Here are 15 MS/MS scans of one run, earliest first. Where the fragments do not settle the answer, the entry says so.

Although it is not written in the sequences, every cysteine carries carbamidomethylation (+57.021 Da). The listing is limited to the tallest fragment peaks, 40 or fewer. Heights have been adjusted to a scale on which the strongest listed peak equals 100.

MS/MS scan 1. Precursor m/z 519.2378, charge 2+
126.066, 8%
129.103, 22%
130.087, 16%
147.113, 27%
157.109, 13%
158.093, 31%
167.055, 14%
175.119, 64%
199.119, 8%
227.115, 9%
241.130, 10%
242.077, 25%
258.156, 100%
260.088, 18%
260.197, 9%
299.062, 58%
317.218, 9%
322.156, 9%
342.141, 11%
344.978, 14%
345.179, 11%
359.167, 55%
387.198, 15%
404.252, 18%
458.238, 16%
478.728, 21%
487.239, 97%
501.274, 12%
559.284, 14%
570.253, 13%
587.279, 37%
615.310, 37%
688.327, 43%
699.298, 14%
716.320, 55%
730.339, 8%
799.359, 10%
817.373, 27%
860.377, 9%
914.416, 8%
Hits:
1. RSDVEEM(ox)R | almost certain
Elemental formula: C39H68N14O17S
Precursor mass error: +0.3 ppm
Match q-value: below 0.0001
Source protein: Pyruvate kinase (pykF, B4EWN5)
Observed mass: 1036.461 Da
Interpreted peaks:
y1	175.119
y2	322.156
b3	359.167
b4	458.238
b5	587.279
b6	716.320
y1-H2O	157.109
y1-NH3	158.093
y2-CH4SO	258.156
y3-CH4SO	387.198
y5-CH4SO	615.310
y6-CH4SO	730.339
y7-CH4SO	817.373
b2-NH3	227.115
b3-NH3	342.141
b5-NH3	570.253
b6-NH3	699.298
b7-CH4SO	799.359
a5	559.284
a6	688.327
p-CH4SO²⁺	487.239

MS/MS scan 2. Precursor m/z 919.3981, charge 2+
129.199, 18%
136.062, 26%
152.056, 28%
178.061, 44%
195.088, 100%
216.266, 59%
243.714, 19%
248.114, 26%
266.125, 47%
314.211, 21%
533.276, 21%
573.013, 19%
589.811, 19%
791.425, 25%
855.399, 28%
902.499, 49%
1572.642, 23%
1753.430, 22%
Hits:
1. GHAGHDENERCDELAK | about even
Observed mass: 1836.782 Da
Interpreted peaks:
y13	1572.642
b2	195.088
b3	266.125
y3-NH3	314.211
b3-H2O	248.114

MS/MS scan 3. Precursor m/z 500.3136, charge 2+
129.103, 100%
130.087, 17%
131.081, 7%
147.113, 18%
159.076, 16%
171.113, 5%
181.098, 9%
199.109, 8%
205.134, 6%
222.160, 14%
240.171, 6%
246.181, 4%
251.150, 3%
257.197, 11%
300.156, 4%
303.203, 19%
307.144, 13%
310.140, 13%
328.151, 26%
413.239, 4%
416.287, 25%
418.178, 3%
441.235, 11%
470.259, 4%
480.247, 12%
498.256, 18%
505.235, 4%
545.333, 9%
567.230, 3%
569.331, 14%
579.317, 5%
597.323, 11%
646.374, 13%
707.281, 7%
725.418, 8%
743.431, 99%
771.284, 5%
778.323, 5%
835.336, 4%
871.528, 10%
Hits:
1. KKPTELGVK | almost certain
Elemental formula: C45H82N12O13
Precursor mass error: +0.2 ppm
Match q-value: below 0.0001
Source protein: Periplasmic oligopeptide-binding protein OppA (oppA, B4EXB0)
Observed mass: 998.613 Da
Interpreted peaks:
y1	147.113
y2	246.181
y3	303.203
y4	416.287
y5	545.333
y6	646.374
y7	743.431
y8	871.528
b2	257.197
y1-H2O	129.103
y1-NH3	130.087
y7-H2O	725.418
b2-NH3	240.171
internal LG	171.113
internal PT-H2O	181.098
internal PT	199.109
internal ELG	300.156
internal PTE-H2O	310.140
internal PTE	328.151
internal PTEL	441.235
internal PTELG	498.256
internal PTELGV	597.323

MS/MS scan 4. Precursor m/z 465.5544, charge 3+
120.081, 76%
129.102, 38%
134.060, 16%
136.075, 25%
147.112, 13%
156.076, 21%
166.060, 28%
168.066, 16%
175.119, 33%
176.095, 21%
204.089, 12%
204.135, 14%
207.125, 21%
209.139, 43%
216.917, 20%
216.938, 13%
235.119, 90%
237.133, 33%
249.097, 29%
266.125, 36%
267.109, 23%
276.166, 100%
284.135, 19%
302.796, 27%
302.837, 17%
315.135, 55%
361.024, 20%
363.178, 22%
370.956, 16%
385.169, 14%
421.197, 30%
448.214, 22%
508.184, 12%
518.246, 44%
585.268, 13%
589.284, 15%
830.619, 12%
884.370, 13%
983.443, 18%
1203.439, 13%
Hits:
1. IPHVM(ox)TDHGDTR | highly likely
Elemental formula: C57H91N19O20S
Precursor mass error: +0.4 ppm
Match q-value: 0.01
Source protein: Protease II (Oligopeptidase B) (ptrB, B4EY63)
Observed mass: 1393.641 Da
Interpreted peaks:
y1	175.119
y2	276.166
y4	448.214
y5	585.268
y5-H2O²⁺	284.135

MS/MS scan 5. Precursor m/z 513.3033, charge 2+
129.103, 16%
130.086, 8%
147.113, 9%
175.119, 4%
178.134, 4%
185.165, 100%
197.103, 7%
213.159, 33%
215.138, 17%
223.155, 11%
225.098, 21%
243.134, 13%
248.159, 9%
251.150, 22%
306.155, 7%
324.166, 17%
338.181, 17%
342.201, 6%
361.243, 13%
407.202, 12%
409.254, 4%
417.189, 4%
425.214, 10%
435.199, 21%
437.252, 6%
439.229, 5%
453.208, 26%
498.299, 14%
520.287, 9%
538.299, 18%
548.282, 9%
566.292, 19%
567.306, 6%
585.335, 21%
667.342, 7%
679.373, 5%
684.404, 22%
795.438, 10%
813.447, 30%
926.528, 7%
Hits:
1. VLEVSHLTK | almost certain
Elemental formula: C46H80N12O14
Precursor mass error: +0.3 ppm
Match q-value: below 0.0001
Source protein: Energy-dependent translational throttle protein EttA (ettA, B4EY48)
Observed mass: 1024.592 Da
Interpreted peaks:
y1	147.113
y2	248.159
y3	361.243
y4	498.299
y5	585.335
y6	684.404
y7	813.447
y8	926.528
b2	213.159
b3	342.201
y1-H2O	129.103
y1-NH3	130.086
y7-H2O	795.438
a2	185.165
internal SH-CO	197.103
internal LT	215.138
internal HL-CO	223.155
internal SH	225.098
internal LE	243.134
internal HL	251.150
internal VSH-H2O	306.155
internal VSH	324.166
internal SHL	338.181
internal VSHL	437.252
internal SHLT	439.229
internal EVSH	453.208

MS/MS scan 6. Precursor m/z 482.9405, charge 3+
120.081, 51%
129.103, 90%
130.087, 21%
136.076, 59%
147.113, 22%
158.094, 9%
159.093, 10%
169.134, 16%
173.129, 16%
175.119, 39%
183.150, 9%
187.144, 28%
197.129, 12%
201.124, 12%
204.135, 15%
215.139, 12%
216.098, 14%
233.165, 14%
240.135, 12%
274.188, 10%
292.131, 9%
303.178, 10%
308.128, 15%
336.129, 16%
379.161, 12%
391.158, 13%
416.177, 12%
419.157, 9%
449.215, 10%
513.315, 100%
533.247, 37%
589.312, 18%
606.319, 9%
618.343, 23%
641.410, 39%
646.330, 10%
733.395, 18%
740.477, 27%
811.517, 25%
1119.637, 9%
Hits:
1. LSQSGYAVKPIAGR | almost certain
Elemental formula: C64H107N19O19
Precursor mass error: +0.4 ppm
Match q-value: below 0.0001
Source protein: Bifunctional glutathionylspermidine synthetase/amidase [includes: glutathionylspermidine synthase and glutathionylspermidine amidase (gsp, B4EUC1)
Observed mass: 1445.800 Da
Interpreted peaks:
y1	175.119
y3	303.178
y5	513.315
y6	641.410
y7	740.477
y8	811.517
b2	201.124
y1-NH3	158.094
a2	173.129
internal GYA	292.131
internal SGYA	379.161
imm(Y)	136.076

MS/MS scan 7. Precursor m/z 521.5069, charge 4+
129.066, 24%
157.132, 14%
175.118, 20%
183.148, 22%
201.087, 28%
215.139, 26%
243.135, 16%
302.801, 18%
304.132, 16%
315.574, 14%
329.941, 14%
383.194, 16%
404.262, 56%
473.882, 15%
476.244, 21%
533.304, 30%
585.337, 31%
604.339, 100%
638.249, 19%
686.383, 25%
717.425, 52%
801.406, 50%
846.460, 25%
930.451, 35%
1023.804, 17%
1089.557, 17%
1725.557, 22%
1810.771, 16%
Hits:
1. AGTADSHGSPLGDAEIAETRK | highly likely
Elemental formula: C85H139N27O34
Precursor mass error: +0.3 ppm
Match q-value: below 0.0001
Source protein: Transketolase (tktA, B4EUH6)
Observed mass: 2081.998 Da
Interpreted peaks:
y3	404.262
y4	533.304
y5	604.339
y6	717.425
y10	1089.557
b2	129.066
internal AE	201.087
internal PLGD	383.194
Likely also present: IEDTPEALR, 2+, precursor 522.27. Ions: y1 175.118, b2 243.135, y5 585.337, y6 686.383, y7 801.406, y8 930.451

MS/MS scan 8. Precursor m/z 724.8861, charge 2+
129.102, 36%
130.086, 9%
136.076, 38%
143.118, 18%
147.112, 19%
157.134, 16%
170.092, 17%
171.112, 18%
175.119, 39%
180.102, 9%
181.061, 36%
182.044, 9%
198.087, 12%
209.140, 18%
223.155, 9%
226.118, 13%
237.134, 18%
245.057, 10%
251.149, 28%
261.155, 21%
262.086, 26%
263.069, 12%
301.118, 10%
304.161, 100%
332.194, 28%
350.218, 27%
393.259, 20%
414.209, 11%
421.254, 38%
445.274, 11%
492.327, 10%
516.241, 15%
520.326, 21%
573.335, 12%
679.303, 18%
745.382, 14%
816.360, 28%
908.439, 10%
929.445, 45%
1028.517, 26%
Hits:
1. AVLHVLHYPDER | almost certain
Elemental formula: C66H101N19O18
Precursor mass error: +0.3 ppm
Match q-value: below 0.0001
Source protein: Peptide deformylase (fms, B4F1L7)
Observed mass: 1447.758 Da
Interpreted peaks:
y1	175.119
y2	304.161
y4	516.241
y5	679.303
y6	816.360
y7	929.445
y8	1028.517
b2	171.112
b4	421.254
b5	520.326
a2	143.118
a4	393.259
a5	492.327
internal HV-CO	209.140
internal LH-CO	223.155
internal HV	237.134
internal LH	251.149
internal VLH	350.218
imm(Y)	136.076
Likely also present: NM(ox)NYYGDGAIANK, 2+, precursor 723.82. Ions: y1 147.112, y2 261.155, b2 262.086, y3 332.194, y4 445.274, y6 573.335, y8 745.382

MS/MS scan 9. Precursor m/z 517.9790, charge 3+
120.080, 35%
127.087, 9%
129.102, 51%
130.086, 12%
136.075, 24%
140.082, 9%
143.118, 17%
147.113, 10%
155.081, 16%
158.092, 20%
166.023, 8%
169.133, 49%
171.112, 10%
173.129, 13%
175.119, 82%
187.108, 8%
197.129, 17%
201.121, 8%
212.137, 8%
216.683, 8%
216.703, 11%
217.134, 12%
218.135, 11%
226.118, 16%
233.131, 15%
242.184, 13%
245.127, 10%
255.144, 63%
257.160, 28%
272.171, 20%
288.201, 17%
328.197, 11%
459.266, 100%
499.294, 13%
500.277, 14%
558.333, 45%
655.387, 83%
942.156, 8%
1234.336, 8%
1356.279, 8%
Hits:
1. VSIKGPLTTPVGGGIR | highly likely
Elemental formula: C69H122N20O20
Precursor mass error: +0.5 ppm
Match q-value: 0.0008
Source protein: Isocitrate dehydrogenase [NADP] (icd, B4EVG5)
Observed mass: 1550.915 Da
Interpreted peaks:
y1	175.119
y2	288.201
y5	459.266
y6	558.333
y7	655.387
y7²⁺	328.197
b2	187.108
y1-NH3	158.092

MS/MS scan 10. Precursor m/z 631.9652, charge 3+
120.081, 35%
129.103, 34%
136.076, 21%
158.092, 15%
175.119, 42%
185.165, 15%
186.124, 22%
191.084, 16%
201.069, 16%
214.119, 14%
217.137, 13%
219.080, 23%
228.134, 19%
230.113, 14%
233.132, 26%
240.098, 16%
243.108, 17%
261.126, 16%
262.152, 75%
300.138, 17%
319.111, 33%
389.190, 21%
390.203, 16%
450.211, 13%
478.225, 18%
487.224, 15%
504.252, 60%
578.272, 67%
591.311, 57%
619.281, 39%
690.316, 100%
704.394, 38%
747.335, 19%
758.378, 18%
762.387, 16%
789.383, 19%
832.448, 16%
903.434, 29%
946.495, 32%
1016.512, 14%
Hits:
1. M(ox)IQEQTMLNVADNSGAR | almost certain
Elemental formula: C75H128N24O29S2
Precursor mass error: +0.9 ppm
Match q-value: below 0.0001
Source protein: Large ribosomal subunit protein uL14 (rplN, B4F1J4)
Observed mass: 1892.874 Da
Interpreted peaks:
y1	175.119
y5	504.252
y6	619.281
y7	690.316
y8	789.383
y9	903.434
y10	1016.512
b2	261.126
b3	389.190
b6	747.335
y1-NH3	158.092
y5-NH3	487.224
a2	233.132
Likely also present: MSVNQIITDSR, 2+, precursor 632.32. Ions: b2 219.080, y2 262.152, y4 478.225, y5 591.311, y6 704.394, y7 832.448, y8 946.495

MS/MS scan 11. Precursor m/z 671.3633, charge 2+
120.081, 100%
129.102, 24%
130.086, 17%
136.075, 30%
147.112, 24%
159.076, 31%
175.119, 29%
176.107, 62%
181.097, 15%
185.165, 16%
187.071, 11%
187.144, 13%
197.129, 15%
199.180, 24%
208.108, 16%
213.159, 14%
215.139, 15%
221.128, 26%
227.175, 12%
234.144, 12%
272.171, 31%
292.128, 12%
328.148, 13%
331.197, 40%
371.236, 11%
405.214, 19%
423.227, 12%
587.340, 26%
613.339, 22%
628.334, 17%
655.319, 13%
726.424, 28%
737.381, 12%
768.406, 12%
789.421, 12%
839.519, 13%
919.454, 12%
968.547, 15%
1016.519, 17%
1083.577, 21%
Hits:
1. TGVDELLNQVPR selected as M+1 | highly likely
Elemental formula: C57H97N17O20
Observed mass: 1340.712 Da (M+1 peak)
Interpreted peaks:
y1	175.119
y2	272.171
y3	371.236
y5	613.339
y6	726.424
y8	968.547
y9	1083.577
b2	159.076

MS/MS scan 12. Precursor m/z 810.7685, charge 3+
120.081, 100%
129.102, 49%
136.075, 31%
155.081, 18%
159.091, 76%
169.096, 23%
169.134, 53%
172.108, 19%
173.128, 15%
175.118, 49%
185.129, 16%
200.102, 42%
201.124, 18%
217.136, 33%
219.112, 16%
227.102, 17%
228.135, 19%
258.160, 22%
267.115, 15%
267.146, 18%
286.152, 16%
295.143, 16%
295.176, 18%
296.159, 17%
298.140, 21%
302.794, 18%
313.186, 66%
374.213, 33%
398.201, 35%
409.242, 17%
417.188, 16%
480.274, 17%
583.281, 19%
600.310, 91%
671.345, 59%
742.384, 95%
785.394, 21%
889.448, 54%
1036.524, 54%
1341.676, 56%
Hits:
1. QALLAQMKPASAAIFFAAPEAQR | highly likely
Elemental formula: C110H176N30O30S
Precursor mass error: -2.2 ppm
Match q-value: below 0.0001
Source protein: Xaa-Pro aminopeptidase (pepP, B4F0P2)
Observed mass: 2429.284 Da
Interpreted peaks:
y1	175.118
y3	374.213
y5	600.310
y6	671.345
y7	742.384
y8	889.448
y9	1036.524
b2	200.102
b3	313.186
y2-NH3	286.152
y5-NH3	583.281
b3-H2O	295.176
b3-NH3	296.159
b4-NH3	409.242
b5-NH3	480.274
a2	172.108
internal PA	169.096
internal AL	185.129
internal FA	219.112
internal PE	227.102
internal FF-CO	267.146
internal FF	295.143
internal APE	298.140
internal PASAA	398.201
imm(F)	120.081

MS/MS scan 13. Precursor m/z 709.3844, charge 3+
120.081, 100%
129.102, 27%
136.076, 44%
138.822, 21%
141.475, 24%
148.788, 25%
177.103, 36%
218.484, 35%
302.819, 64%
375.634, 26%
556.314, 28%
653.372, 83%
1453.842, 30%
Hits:
1. GFLPTPGLISQFSQPAGPGVR | about even
Observed mass: 2125.131 Da
Interpreted peaks:
y6	556.314
y7	653.372
a2	177.103
imm(F)	120.081

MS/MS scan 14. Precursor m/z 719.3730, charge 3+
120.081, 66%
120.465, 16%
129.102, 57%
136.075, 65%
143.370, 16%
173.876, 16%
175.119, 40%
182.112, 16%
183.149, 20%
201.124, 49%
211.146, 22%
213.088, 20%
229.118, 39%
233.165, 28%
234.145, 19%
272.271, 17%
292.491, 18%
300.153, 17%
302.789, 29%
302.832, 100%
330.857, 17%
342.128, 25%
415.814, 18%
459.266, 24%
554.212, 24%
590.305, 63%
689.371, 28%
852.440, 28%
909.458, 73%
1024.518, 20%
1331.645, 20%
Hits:
1. KLPIPDPEDELGYVMNAVR | highly likely
Elemental formula: C96H154N24O30S
Precursor mass error: -0.5 ppm
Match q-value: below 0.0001
Source protein: Uroporphyrinogen decarboxylase (hemE, B4EYT8)
Observed mass: 2155.097 Da
Interpreted peaks:
y1	175.119
y4	459.266
y5	590.305
y6	689.371
y7	852.440
y8	909.458
internal ELG	300.153
internal DPE	342.128
imm(Y)	136.075

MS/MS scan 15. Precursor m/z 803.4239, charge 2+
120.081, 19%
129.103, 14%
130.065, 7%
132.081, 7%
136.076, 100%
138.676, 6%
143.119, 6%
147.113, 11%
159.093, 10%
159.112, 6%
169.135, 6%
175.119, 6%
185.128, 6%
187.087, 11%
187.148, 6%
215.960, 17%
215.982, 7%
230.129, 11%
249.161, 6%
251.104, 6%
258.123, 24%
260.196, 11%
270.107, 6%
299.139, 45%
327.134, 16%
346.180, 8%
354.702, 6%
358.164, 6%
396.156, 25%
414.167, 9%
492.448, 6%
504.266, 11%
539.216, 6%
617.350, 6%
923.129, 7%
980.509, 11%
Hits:
1. YYSVIYSLIDEIK | almost certain
Elemental formula: C77H116N14O23
Precursor mass error: -0.3 ppm
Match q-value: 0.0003
Source protein: Translation initiation factor IF-2 (infB, B4F2B9)
Observed mass: 1604.833 Da
Interpreted peaks:
y1	147.113
y2	260.196
y4	504.266
y5	617.350
b2	327.134
b3	414.167
y1-H2O	129.103
b3-H2O	396.156
a2	299.139
internal YS	251.104
imm(Y)	136.076

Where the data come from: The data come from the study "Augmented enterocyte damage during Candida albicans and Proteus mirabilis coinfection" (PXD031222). Species in the dataset: Candida albicans and Proteus mirabilis HI4320. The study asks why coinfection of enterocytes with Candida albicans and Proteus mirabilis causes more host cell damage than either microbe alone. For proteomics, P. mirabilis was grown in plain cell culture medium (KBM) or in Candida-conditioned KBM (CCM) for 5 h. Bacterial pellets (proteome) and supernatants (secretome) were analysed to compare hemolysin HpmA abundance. The sample: strain: HI4320; medium: KBM cell culture medium; treatment: none (unconditioned medium); time: 5 h. For digestion, trypsin was used. The mass spectrometer used for acquisition was Q Exactive HF.